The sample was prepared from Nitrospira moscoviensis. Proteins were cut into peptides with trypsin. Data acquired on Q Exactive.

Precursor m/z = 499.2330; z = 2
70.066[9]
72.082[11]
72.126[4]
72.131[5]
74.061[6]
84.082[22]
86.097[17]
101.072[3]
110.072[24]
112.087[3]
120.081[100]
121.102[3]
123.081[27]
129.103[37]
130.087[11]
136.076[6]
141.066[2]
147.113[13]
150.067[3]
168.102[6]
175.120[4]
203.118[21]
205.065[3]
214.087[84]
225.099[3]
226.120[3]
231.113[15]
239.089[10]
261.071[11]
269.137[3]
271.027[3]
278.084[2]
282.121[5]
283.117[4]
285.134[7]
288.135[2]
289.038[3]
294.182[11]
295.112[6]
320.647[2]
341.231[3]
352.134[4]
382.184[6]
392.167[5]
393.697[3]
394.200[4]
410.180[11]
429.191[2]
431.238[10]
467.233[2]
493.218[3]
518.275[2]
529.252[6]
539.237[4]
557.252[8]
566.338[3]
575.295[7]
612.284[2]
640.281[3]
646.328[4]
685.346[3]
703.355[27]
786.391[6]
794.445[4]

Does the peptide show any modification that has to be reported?
Yes; oxidation on M2.

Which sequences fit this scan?
FM[+15.9949]GAGSHFK (prob. 0.99)

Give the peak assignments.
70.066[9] [?]
72.082[11] [?]
72.126[4] [?]
72.131[5] [?]
74.061[6] [?]
84.082[22] [imm. K-17]
86.097[17] [?]
101.072[3] [?]
110.072[24] [imm. H]
112.087[3] [?]
120.081[100] [imm. F]
121.102[3] [?]
123.081[27] [?]
129.103[37] [y1-18]
130.087[11] [y1-17]
136.076[6] [?]
141.066[2] [?]
147.113[13] [y1]
150.067[3] [?]
168.102[6] [?]
175.120[4] [?]
203.118[21] [?]
205.065[3] [?]
214.087[84] [?]
225.099[3] [?]
226.120[3] [?]
231.113[15] [b2-64]
239.089[10] [?]
261.071[11] [?]
269.137[3] [?]
271.027[3] [?]
278.084[2] [?]
282.121[5] [int(GSH)]
283.117[4] [?]
285.134[7] [?]
288.135[2] [b3-64]
289.038[3] [?]
294.182[11] [y2]
295.112[6] [b2]
320.647[2] [?]
341.231[3] [?]
352.134[4] [b3]
382.184[6] [?]
392.167[5] [?]
393.697[3] [?]
394.200[4] [?]
410.180[11] [?]
429.191[2] [int(GSHF)]
431.238[10] [y3]
467.233[2] [precursor-64^2]
493.218[3] [?]
518.275[2] [y4]
529.252[6] [?]
539.237[4] [?]
557.252[8] [?]
566.338[3] [?]
575.295[7] [y5]
612.284[2] [?]
640.281[3] [?]
646.328[4] [y6]
685.346[3] [y7-18]
703.355[27] [y7]
786.391[6] [y8-64]
794.445[4] [?]